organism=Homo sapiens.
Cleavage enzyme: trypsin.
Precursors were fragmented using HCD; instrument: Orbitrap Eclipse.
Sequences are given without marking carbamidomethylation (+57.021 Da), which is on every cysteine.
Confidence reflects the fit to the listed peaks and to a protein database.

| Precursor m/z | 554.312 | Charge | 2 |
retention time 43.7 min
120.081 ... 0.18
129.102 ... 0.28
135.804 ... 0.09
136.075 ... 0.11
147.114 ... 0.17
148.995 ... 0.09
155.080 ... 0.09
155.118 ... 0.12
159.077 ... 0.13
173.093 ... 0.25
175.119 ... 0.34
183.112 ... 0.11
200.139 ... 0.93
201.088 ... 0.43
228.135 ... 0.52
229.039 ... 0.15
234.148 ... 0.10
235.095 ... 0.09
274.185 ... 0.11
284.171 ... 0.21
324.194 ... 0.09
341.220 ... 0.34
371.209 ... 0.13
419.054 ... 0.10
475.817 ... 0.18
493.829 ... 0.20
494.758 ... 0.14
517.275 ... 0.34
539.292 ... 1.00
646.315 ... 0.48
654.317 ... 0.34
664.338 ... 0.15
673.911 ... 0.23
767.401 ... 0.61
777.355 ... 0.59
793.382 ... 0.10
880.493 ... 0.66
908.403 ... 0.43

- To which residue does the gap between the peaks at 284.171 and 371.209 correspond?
  Measured gap 87.038 versus residue mass 87.032: a match to serine (S).

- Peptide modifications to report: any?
  No, none to report.

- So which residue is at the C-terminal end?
  It is lysine (K).

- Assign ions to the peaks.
  147.114 (y(1)), 284.171 (y(2)), 371.209 (y(3)), 539.292 (y(5)), 654.317 (y(6)), 767.401 (y(7)), 880.493 (y(8)), 228.135 (b(2)), 341.220 (b(3)), 129.102 (y(1)-H2O), 324.194 (b(3)-NH3), 200.139 (a(2)), 159.077 (internal-AS)

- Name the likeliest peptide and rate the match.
  1. NLLLDPASHK (0.99)
Another precursor seems to contribute: AEMMELNDR [z=2] - 175.119 (y(1)), 201.088 (b(2)), 517.275 (y(4)), 646.315 (y(5)), 777.355 (y(6)), 908.403 (y(7))